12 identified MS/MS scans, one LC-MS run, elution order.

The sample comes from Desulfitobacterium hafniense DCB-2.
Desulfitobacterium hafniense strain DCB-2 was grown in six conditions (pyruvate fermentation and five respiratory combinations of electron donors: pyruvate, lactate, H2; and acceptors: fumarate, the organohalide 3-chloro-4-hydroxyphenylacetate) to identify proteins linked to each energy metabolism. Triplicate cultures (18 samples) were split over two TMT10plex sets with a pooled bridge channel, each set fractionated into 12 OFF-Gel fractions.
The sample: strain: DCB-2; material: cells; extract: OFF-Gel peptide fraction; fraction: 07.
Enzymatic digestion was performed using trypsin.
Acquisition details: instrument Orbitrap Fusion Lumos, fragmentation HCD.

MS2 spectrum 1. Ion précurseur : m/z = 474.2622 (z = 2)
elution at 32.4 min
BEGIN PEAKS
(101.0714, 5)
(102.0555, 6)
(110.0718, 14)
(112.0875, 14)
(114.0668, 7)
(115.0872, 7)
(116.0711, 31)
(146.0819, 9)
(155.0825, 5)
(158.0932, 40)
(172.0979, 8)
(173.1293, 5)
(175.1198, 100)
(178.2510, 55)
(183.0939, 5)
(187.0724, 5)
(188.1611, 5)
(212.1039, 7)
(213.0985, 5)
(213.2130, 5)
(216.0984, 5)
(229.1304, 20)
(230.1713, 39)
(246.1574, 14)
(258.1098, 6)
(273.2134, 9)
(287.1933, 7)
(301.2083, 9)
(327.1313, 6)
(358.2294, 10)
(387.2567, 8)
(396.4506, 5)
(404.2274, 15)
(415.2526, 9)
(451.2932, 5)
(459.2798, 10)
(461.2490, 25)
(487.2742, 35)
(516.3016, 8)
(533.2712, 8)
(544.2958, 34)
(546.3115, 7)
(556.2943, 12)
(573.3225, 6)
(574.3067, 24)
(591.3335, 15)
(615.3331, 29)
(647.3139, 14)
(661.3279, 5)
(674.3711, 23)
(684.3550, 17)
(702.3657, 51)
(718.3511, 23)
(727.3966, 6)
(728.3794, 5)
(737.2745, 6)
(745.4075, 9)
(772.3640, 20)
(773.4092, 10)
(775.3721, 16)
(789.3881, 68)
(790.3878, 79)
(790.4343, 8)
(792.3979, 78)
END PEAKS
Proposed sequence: [TMT6plex]-GQEASAR
Estimated confidence: 98%
Chemical formula: C35[13C]4H67N12[15N]O14
Theoretical neutral mass: 946.5035 Da
Precursor error: +6.7 ppm
Explained intensity: 41%
Order taken from the database: none
Peak annotations:
| m/z | ion |
|---|---|
| 175.12 | y1 +R |
| 246.16 | y2 +A |
| 404.23 | y4 +AS |
| 533.27 | y5 +E |
| 661.33 | y6 +Q |
| 287.19 | b1 +[TMT6plex]-G |
| 415.25 | b2 +Q |
| 544.30 | b3 +E |
| 615.33 | b4 +A |
| 702.37 | b5 +S |
| 773.41 | b6 +A |
| 158.09 | y1-NH3 |
| 229.13 | y2-NH3 |
| 684.36 | b5-H2O |
| 387.26 | a2 |
| 516.30 | a3 |
| 674.37 | a5 |
| 745.41 | a6 |
| 101.07 | immonium Q |
| 102.06 | immonium E |
| 112.09 | immonium R-NH3 |
| 230.17 | cleaved tag |

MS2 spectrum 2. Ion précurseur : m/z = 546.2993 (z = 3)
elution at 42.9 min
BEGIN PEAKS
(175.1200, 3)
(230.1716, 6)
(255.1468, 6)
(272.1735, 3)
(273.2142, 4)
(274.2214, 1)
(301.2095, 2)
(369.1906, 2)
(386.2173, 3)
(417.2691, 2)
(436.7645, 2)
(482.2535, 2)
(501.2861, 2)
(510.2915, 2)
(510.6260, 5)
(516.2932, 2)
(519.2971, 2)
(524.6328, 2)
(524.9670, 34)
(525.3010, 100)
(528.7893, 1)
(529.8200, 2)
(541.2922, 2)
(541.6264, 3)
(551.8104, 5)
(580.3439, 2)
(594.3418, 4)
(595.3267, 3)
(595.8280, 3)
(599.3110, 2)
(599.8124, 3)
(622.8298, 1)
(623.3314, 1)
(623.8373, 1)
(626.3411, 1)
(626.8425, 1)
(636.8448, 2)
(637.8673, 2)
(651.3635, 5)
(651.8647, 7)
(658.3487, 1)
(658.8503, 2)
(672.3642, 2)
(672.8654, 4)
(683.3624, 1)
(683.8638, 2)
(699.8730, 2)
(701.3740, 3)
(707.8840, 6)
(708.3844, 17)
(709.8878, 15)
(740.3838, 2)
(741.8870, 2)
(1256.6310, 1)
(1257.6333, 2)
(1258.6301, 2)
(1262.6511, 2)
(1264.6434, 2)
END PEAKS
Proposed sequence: [TMT6plex]-AM[Oxidation]STEK[TMT6plex]ENPR
Estimated confidence: 90%
Chemical formula: C62[13C]8H119N17[15N]2O23S
Theoretical neutral mass: 1635.8656 Da
Precursor error: +6.4 ppm
Explained intensity: 29%
Order taken from the database: K6-E7
Peak annotations:
| m/z | ion |
|---|---|
| 175.12 | y1 +R |
| 272.17 | y2 +P |
| 386.22 | y3 +N |
| 436.76 | y5++ +K[TMT6plex]E |
| 501.29 | y6++ +E |
| 551.81 | y7++ +T |
| 595.33 | y8++ +S |
| 301.21 | b1 +[TMT6plex]-A |
| 626.34 | b7++ |
| 683.36 | b8++ +N |
| 255.15 | y2-NH3 |
| 369.19 | y3-NH3 |
| 701.37 | b5-CH4SO |
| 273.21 | a1 |
| 524.97 | prec-CH4SO+++ |
| 230.17 | cleaved tag |
| 595.83 | y8++ iso1 |
| 626.84 | b7++ iso1 |
| 683.86 | b8++ iso1 |

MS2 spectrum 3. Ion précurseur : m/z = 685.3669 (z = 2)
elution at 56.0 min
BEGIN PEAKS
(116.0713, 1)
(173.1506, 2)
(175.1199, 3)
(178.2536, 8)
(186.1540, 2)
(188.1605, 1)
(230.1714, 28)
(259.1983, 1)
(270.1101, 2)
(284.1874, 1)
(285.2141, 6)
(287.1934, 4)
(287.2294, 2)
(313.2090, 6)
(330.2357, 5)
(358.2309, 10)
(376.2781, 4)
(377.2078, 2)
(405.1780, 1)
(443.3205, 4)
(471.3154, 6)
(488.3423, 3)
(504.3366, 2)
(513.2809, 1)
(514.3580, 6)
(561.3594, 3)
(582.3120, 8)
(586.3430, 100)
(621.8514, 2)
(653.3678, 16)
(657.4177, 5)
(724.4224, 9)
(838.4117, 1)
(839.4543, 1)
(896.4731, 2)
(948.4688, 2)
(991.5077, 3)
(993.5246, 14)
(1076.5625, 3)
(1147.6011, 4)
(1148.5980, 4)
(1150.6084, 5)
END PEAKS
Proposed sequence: [TMT6plex]-M[Oxidation]PGDYGQK[TMT6plex]
Estimated confidence: 90%
Chemical formula: C54[13C]8H98N12[15N]2O18S
Theoretical neutral mass: 1368.7113 Da
Precursor error: +5.8 ppm
Explained intensity: 30%
Order taken from the database: none
Peak annotations:
| m/z | ion |
|---|---|
| 376.28 | y1 +K[TMT6plex] |
| 504.34 | y2 +Q |
| 561.36 | y3 +G |
| 724.42 | y4 +Y |
| 839.45 | y5 +D |
| 896.47 | y6 +G |
| 993.52 | y7 +P |
| 377.21 | b1 +[TMT6plex]-M[Oxidation] |
| 582.31 | b4-CH4SO |
| 653.37 | prec-CH4SO++ |
| 230.17 | cleaved tag |

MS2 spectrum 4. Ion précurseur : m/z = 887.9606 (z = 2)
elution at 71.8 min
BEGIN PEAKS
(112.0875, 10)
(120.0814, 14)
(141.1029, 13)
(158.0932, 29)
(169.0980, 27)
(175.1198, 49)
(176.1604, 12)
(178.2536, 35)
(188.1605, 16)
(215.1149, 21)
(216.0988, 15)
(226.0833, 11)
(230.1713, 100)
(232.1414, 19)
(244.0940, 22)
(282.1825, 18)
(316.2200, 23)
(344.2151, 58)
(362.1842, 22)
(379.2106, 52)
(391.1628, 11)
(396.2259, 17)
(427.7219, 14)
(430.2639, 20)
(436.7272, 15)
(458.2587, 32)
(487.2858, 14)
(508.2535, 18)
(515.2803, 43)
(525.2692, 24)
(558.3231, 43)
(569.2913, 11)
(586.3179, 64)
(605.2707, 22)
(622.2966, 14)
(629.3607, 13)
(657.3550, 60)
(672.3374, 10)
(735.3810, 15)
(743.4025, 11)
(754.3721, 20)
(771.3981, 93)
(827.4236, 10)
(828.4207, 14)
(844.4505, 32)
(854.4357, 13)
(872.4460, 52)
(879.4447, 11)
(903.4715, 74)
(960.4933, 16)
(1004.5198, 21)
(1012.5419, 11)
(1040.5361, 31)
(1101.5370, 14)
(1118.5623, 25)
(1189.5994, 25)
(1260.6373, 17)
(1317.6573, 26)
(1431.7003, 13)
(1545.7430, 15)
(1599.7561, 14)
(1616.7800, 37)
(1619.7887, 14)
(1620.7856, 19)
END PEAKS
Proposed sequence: [TMT6plex]-NNGAANTPALNEFGR
Estimated confidence: 99%
Chemical formula: C72[13C]4H120N23[15N]O25
Theoretical neutral mass: 1773.8961 Da
Precursor error: +5.9 ppm
Explained intensity: 86%
Order taken from the database: P8-A9
Peak annotations:
| m/z | ion |
|---|---|
| 175.12 | y1 +R |
| 232.14 | y2 +G |
| 379.21 | y3 +F |
| 508.25 | y4 +E |
| 622.30 | y5 +N |
| 735.38 | y6 +L |
| 903.47 | y8 +PA |
| 1004.52 | y9 +T |
| 1118.56 | y10 +N |
| 1189.60 | y11 +A |
| 1260.64 | y12 +A |
| 1317.66 | y13 +G |
| 1431.70 | y14 +N |
| 344.22 | b1 +[TMT6plex]-N |
| 458.26 | b2 +N |
| 515.28 | b3 +G |
| 586.32 | b4 +A |
| 657.36 | b5 +A |
| 771.40 | b6 +N |
| 872.45 | b7 +T |
| 1040.54 | b9 +PA |
| 158.09 | y1-NH3 |
| 215.11 | y2-NH3 |
| 362.18 | y3-NH3 |
| 605.27 | y5-NH3 |
| 1101.54 | y10-NH3 |
| 569.29 | b4-NH3 |
| 754.37 | b6-NH3 |
| 854.44 | b7-H2O |
| 316.22 | a1 |
| 430.26 | a2 |
| 487.29 | a3 |
| 558.32 | a4 |
| 629.36 | a5 |
| 743.40 | a6 |
| 844.45 | a7 |
| 1012.54 | a9 |
| 879.44 | prec-NH3++ |
| 141.10 | PA-CO internal |
| 169.10 | PA internal |
| 216.10 | NT internal |
| 226.08 | NE-H2O internal |
| 244.09 | NE internal |
| 282.18 | PAL internal |
| 391.16 | NEF internal |
| 396.23 | PALN internal |
| 525.27 | PALNE internal |
| 672.34 | PALNEF internal |
| 112.09 | immonium R-NH3 |
| 120.08 | immonium F |
| 230.17 | cleaved tag |

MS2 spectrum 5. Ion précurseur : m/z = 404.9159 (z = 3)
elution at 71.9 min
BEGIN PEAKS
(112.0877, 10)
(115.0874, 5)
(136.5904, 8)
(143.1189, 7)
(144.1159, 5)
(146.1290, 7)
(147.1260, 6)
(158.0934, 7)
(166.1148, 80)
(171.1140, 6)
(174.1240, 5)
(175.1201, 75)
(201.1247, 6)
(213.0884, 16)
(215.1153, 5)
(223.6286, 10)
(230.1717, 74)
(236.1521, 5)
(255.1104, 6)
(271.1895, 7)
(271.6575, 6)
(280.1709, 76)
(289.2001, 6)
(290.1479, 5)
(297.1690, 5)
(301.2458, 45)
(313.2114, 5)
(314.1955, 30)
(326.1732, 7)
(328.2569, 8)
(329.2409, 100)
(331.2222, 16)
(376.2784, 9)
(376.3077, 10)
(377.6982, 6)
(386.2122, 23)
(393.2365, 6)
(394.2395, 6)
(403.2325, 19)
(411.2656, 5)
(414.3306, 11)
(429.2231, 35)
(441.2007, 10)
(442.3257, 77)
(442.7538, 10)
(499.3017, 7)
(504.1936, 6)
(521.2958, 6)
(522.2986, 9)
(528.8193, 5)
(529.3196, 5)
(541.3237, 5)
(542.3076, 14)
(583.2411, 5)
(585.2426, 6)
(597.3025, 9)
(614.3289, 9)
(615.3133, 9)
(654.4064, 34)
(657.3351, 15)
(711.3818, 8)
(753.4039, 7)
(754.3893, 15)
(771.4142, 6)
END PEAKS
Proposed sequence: [TMT6plex]-VLPDLDRR
Estimated confidence: 99%
Chemical formula: C50[13C]4H94N15[15N]O15
Theoretical neutral mass: 1211.7189 Da
Precursor error: +5.7 ppm
Explained intensity: 79%
Order taken from the database: P3-D4
Peak annotations:
| m/z | ion |
|---|---|
| 175.12 | y1 +R |
| 331.22 | y2 +R |
| 166.11 | y2++ |
| 223.63 | y3++ +D |
| 280.17 | y4++ +L |
| 771.41 | y6 +PD |
| 386.21 | y6++ |
| 442.75 | y7++ +L |
| 329.24 | b1 +[TMT6plex]-V |
| 442.33 | b2 +L |
| 654.41 | b4 +PD |
| 158.09 | y1-NH3 |
| 313.21 | y2-H2O |
| 314.20 | y2-NH3 |
| 429.22 | y3-NH3 |
| 215.12 | y3-NH3++ |
| 541.32 | y4-H2O |
| 542.31 | y4-NH3 |
| 271.66 | y4-NH3++ |
| 657.34 | y5-NH3 |
| 753.40 | y6-H2O |
| 754.39 | y6-NH3 |
| 377.70 | y6-NH3++ |
| 301.25 | a1 |
| 414.33 | a2 |
| 213.09 | PD internal |
| 326.17 | LPD internal |
| 441.20 | PDLD internal |
| 597.30 | PDLDR internal |
| 112.09 | immonium R-NH3 |
| 230.17 | cleaved tag |

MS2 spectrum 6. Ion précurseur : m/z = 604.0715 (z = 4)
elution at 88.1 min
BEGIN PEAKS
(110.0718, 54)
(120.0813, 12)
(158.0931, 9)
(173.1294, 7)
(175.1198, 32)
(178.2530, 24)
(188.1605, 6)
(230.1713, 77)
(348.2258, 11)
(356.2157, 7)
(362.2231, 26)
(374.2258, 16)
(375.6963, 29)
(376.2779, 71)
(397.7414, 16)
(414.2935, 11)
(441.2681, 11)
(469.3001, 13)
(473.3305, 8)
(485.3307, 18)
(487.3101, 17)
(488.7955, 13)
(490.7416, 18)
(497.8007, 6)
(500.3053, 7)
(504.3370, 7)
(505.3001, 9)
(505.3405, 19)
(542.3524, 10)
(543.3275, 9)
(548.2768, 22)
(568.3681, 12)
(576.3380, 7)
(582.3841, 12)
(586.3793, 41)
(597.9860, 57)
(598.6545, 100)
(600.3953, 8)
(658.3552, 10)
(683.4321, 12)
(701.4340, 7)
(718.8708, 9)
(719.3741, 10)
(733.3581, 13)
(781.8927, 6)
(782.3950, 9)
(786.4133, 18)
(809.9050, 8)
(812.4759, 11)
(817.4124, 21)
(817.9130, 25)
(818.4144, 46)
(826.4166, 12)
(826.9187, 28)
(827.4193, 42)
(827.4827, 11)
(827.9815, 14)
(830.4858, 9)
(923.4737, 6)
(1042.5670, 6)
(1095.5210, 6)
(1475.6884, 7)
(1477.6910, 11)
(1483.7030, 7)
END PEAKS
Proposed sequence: [TMT6plex]-ALATHALSIFGDHQDVM[Oxidation]SVR
Estimated confidence: 90%
Chemical formula: C102[13C]4H170N29[15N]O32S
Theoretical neutral mass: 2412.2423 Da
Precursor error: +6.1 ppm
Explained intensity: 32%
Order taken from the database: A1-L2, L7-S8, I9-V19
Peak annotations:
| m/z | ion |
|---|---|
| 175.12 | y1 +R |
| 414.29 | b2 +[TMT6plex]-AL |
| 485.33 | b3 +A |
| 586.38 | b4 +T |
| 362.22 | b5++ +H |
| 397.74 | b6++ +A |
| 497.80 | b8++ +LS |
| 158.09 | y1-NH3 |
| 543.33 | y5-CH4SO |
| 658.36 | y6-CH4SO |
| 786.41 | y7-CH4SO |
| 923.47 | y8-CH4SO |
| 1095.52 | y10-CH4SO |
| 568.37 | b4-H2O |
| 488.80 | b8-H2O++ |
| 110.07 | immonium H |
| 120.08 | immonium F |
| 230.17 | cleaved tag |

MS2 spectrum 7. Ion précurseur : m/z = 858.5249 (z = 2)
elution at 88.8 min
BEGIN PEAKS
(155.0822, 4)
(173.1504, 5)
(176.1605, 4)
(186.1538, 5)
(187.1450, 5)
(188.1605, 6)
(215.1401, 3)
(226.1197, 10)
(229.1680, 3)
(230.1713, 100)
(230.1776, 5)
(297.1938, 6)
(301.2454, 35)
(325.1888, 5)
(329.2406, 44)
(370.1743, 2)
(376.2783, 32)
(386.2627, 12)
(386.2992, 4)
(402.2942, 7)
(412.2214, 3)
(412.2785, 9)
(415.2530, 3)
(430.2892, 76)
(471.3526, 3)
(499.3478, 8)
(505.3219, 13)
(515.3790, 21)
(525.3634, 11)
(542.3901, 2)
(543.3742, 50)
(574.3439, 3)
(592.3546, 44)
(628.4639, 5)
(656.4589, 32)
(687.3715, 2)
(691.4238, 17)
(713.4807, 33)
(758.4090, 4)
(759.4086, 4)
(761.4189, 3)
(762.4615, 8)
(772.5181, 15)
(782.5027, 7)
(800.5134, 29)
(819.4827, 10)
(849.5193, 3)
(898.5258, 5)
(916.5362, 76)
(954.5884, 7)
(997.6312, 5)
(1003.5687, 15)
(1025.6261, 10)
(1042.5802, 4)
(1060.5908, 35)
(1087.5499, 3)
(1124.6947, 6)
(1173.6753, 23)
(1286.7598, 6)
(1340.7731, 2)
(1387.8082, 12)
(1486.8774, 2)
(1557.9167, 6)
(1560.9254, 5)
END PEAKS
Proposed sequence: [TMT6plex]-VTILGSPGAVSEK[TMT6plex]
Estimated confidence: 99%
Chemical formula: C71[13C]8H136N16[15N]2O23
Theoretical neutral mass: 1715.0235 Da
Precursor error: +6.9 ppm
Explained intensity: 90%
Order taken from the database: none
Peak annotations:
| m/z | ion |
|---|---|
| 376.28 | y1 +K[TMT6plex] |
| 505.32 | y2 +E |
| 592.35 | y3 +S |
| 691.42 | y4 +V |
| 762.46 | y5 +A |
| 819.48 | y6 +G |
| 916.54 | y7 +P |
| 1003.57 | y8 +S |
| 1060.59 | y9 +G |
| 1173.68 | y10 +L |
| 1286.76 | y11 +I |
| 1387.81 | y12 +T |
| 329.24 | b1 +[TMT6plex]-V |
| 430.29 | b2 +T |
| 543.37 | b3 +I |
| 656.46 | b4 +L |
| 713.48 | b5 +G |
| 800.51 | b6 +S |
| 954.59 | b8 +PG |
| 1025.63 | b9 +A |
| 1124.69 | b10 +V |
| 1340.77 | b12 +SE |
| 574.34 | y3-H2O |
| 898.53 | y7-H2O |
| 1042.58 | y9-H2O |
| 412.28 | b2-H2O |
| 525.36 | b3-H2O |
| 782.50 | b6-H2O |
| 301.25 | a1 |
| 402.29 | a2 |
| 515.38 | a3 |
| 628.46 | a4 |
| 772.52 | a6 |
| 997.63 | a9 |
| 849.52 | prec-H2O++ |
| 155.08 | PG internal |
| 187.15 | TI-CO internal |
| 215.14 | TI internal |
| 226.12 | PGA internal |
| 325.19 | PGAV internal |
| 412.22 | PGAVS internal |
| 230.17 | cleaved tag |

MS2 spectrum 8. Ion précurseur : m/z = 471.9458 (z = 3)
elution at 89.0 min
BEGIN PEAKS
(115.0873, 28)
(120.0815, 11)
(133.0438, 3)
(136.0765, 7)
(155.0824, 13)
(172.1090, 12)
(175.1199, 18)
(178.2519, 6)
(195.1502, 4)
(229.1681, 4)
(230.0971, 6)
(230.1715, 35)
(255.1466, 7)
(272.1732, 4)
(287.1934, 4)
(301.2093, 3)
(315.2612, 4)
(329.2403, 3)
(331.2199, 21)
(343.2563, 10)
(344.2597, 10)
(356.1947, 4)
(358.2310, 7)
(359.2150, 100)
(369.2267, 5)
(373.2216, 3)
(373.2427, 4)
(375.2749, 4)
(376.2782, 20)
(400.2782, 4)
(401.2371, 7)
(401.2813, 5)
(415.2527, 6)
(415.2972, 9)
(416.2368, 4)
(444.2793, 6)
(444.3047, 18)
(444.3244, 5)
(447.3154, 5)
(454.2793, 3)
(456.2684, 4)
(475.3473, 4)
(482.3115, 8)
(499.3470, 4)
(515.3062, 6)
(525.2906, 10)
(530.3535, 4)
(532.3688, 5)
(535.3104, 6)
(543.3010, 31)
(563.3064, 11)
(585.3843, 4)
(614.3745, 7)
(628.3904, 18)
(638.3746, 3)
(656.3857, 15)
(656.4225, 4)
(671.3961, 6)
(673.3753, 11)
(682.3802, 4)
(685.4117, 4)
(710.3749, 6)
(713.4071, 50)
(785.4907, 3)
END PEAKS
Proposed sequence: [TMT6plex]-EGFFATGVK[TMT6plex]
Estimated confidence: 99%
Chemical formula: C61[13C]8H106N12[15N]2O17
Theoretical neutral mass: 1412.8069 Da
Precursor error: +6.1 ppm
Explained intensity: 34%
Order taken from the database: A5-T6
Peak annotations:
| m/z | ion |
|---|---|
| 376.28 | y1 +K[TMT6plex] |
| 475.35 | y2 +V |
| 532.37 | y3 +G |
| 359.22 | b1 +[TMT6plex]-E |
| 416.24 | b2 +G |
| 563.31 | b3 +F |
| 710.37 | b4 +F |
| 331.22 | a1 |
| 535.31 | a3 |
| 682.38 | a4 |
| 120.08 | immonium F |
| 230.17 | cleaved tag |

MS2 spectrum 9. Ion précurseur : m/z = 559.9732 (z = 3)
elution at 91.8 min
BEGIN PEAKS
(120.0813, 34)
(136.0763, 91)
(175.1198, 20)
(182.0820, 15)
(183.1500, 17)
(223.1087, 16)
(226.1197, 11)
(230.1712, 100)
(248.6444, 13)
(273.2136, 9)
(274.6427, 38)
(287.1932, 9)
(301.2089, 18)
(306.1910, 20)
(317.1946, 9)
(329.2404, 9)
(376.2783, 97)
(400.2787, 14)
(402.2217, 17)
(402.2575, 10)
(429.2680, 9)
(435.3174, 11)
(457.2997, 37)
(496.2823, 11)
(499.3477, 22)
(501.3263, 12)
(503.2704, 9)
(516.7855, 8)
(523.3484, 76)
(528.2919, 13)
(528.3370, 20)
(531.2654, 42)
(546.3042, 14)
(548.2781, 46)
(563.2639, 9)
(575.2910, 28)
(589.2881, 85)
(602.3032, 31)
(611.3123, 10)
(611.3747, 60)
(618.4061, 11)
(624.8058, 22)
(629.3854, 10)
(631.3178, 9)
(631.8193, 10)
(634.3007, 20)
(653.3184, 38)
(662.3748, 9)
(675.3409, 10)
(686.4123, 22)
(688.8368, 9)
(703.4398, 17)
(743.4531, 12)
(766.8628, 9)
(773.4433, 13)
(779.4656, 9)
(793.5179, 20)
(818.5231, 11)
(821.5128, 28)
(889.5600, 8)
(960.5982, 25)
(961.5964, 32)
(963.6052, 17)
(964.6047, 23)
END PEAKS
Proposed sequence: [TMT6plex]-VAVFGAGNVAMDAAR
Estimated confidence: 90%
Chemical formula: C70[13C]4H121N20[15N]O21S
Theoretical neutral mass: 1676.8871 Da
Precursor error: +6.3 ppm
Explained intensity: 17%
Order taken from the database: F4-G5, A6-V9, M11-D12
Peak annotations:
| m/z | ion |
|---|---|
| 175.12 | y1 +R |
| 317.19 | y3 +AA |
| 563.26 | y5 +MD |
| 634.30 | y6 +A |
| 675.34 | y14++ |
| 329.24 | b1 +[TMT6plex]-V |
| 400.28 | b2 +A |
| 499.35 | b3 +V |
| 703.44 | b5 +FG |
| 120.08 | immonium F |
| 230.17 | cleaved tag |

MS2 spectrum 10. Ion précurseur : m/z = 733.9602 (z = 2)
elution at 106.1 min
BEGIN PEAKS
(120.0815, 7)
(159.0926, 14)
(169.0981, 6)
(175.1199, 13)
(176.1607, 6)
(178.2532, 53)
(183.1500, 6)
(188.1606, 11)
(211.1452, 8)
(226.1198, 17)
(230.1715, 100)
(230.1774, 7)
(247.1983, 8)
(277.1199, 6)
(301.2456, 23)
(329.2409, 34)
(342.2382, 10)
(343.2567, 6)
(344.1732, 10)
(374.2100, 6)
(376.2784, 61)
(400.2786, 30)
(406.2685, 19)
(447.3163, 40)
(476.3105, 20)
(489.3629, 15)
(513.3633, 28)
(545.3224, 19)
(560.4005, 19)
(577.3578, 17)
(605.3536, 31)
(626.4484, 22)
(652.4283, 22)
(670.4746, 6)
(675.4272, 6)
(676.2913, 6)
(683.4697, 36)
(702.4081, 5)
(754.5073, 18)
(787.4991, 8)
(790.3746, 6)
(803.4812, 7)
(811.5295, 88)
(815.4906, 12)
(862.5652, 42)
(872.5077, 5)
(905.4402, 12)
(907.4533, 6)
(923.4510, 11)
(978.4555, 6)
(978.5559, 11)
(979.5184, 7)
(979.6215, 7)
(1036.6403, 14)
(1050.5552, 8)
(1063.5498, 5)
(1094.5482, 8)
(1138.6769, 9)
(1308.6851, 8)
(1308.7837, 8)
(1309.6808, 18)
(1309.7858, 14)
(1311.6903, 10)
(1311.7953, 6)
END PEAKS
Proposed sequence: [TMT6plex]-VFEPIYLK[TMT6plex]
Estimated confidence: 99%
Chemical formula: C67[13C]8H117N11[15N]2O16
Theoretical neutral mass: 1465.8950 Da
Precursor error: +7.4 ppm
Explained intensity: 38%
Order taken from the database: none
Peak annotations:
| m/z | ion |
|---|---|
| 376.28 | y1 +K[TMT6plex] |
| 489.36 | y2 +L |
| 652.43 | y3 +Y |
| 862.57 | y5 +PI |
| 1138.68 | y7 +FE |
| 329.24 | b1 +[TMT6plex]-V |
| 476.31 | b2 +F |
| 605.35 | b3 +E |
| 702.41 | b4 +P |
| 815.49 | b5 +I |
| 978.56 | b6 +Y |
| 301.25 | a1 |
| 577.36 | a3 |
| 787.50 | a5 |
| 374.21 | PIY internal |
| 120.08 | immonium F |
| 230.17 | cleaved tag |

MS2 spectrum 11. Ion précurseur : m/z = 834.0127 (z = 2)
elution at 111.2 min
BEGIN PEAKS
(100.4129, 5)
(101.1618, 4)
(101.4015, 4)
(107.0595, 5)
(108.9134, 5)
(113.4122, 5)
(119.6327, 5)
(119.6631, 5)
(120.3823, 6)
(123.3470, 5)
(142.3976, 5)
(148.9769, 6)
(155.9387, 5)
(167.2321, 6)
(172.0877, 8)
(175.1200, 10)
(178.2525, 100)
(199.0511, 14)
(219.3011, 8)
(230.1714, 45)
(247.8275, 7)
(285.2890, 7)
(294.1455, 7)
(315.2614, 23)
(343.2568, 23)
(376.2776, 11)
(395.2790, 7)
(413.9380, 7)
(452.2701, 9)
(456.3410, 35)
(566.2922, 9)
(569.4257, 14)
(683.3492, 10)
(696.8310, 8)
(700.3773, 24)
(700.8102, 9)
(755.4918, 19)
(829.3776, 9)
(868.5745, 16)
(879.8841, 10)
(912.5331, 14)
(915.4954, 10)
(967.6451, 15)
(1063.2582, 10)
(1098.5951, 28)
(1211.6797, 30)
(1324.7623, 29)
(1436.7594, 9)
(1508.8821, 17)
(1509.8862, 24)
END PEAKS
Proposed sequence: [TMT6plex]-LILGELVPNAGSVR
Estimated confidence: 99%
Chemical formula: C72[13C]4H132N19[15N]O21
Theoretical neutral mass: 1665.9980 Da
Precursor error: +7.7 ppm
Explained intensity: 48%
Order taken from the database: G4-E5, P8-V13
Peak annotations:
| m/z | ion |
|---|---|
| 175.12 | y1 +R |
| 700.38 | y7 |
| 912.53 | y9 +LV |
| 1098.60 | y11 +GE |
| 1211.68 | y12 +L |
| 1324.76 | y13 +I |
| 343.26 | b1 +[TMT6plex]-L |
| 456.34 | b2 +I |
| 569.43 | b3 +L |
| 755.49 | b5 +GE |
| 868.57 | b6 +L |
| 967.65 | b7 +V |
| 683.35 | y7-NH3 |
| 315.26 | a1 |
| 230.17 | cleaved tag |

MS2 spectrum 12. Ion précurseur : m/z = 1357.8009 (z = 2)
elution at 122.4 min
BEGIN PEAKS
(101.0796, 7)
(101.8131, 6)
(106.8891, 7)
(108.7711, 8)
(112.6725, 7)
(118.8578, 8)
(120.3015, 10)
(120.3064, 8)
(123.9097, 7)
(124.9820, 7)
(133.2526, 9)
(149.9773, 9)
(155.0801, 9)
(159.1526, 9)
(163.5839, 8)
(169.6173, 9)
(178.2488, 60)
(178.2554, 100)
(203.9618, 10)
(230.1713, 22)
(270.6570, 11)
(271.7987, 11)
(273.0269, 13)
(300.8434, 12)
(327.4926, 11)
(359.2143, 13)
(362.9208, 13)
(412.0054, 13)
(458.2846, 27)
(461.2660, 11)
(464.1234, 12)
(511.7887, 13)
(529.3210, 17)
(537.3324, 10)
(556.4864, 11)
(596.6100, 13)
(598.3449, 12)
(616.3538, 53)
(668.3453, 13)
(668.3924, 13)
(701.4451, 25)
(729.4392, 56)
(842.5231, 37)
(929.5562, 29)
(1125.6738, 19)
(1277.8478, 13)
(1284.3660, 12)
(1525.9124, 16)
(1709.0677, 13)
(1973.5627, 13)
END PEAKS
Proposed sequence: [TMT6plex]-EVASLISPVPGGVGSLTTALIM[Oxidation]K[TMT6plex]
Estimated confidence: 90%
Chemical formula: C116[13C]8H214N26[15N]2O36S
Theoretical neutral mass: 2713.5705 Da
Precursor error: +6.2 ppm
Explained intensity: 36%
Order taken from the database: P8-V9, P10-K23
Peak annotations:
| m/z | ion |
|---|---|
| 359.21 | b1 +[TMT6plex]-E |
| 458.28 | b2 +V |
| 529.32 | b3 +A |
| 616.35 | b4 +S |
| 729.44 | b5 +L |
| 842.52 | b6 +I |
| 929.56 | b7 +S |
| 1125.67 | b9 +PV |
| 598.34 | b4-H2O |
| 701.45 | a5 |
| 230.17 | cleaved tag |